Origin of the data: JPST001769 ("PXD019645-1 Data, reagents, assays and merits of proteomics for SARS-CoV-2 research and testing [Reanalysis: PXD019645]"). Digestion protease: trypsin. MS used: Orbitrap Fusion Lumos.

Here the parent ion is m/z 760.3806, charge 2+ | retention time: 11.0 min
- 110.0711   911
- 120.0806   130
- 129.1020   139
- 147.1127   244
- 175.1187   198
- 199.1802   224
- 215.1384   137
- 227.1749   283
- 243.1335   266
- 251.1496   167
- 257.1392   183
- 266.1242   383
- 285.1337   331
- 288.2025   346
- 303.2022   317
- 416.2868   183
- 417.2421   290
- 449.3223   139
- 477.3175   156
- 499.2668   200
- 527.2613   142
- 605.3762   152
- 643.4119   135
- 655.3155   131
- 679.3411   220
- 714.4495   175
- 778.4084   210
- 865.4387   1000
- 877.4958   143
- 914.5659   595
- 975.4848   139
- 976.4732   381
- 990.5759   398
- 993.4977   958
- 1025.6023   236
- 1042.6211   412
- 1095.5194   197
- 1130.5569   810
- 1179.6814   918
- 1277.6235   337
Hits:
- LEFHQSVFDELR [99%]
Chemical formula: C69H102N18O21
Calculated mass: 1518.7467 Da
Precursor mass error: -0.0 ppm
Share of listed intensity explained: 60%
Peak assignments: 110.0711 imm H, 120.0806 imm F, 175.1187 y1, 215.1384 a2, 243.1335 b2, 257.1392 internal FH-CO, 266.1242 internal HQ, 285.1337 internal FH, 288.2025 y2, 417.2421 y3, 499.2668 a4, 527.2613 b4, 655.3155 b5, 679.3411 y5, 778.4084 y6, 865.4387 y7, 975.4848 y8-H2O, 976.4732 y8-NH3, 993.4977 y8, 1130.5569 y9, 1277.6235 y10